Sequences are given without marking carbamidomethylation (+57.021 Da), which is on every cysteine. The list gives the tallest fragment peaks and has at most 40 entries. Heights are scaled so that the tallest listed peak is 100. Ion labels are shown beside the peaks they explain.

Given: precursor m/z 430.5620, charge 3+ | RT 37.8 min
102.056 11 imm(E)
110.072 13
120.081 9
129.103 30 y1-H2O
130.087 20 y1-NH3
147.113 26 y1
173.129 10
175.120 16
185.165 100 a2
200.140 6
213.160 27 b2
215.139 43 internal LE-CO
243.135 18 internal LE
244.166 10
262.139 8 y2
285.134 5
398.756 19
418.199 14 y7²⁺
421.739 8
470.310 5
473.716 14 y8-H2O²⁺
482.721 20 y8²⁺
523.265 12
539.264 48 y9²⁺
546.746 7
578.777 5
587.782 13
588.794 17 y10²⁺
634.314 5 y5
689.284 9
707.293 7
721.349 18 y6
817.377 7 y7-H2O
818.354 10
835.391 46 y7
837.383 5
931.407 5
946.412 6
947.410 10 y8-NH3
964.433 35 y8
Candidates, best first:
- IVLENSSREDK	99%
Modifications: none
Calculated monoisotopic mass: 1288.6623 Da
Cleavages seen: 8 of 10

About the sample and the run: Derived from Homo sapiens. The sample: material: cells; extract: HLA class I bound peptides (immunoprecipitation); fraction: SCX fraction 2. Fragmentation used: HCD.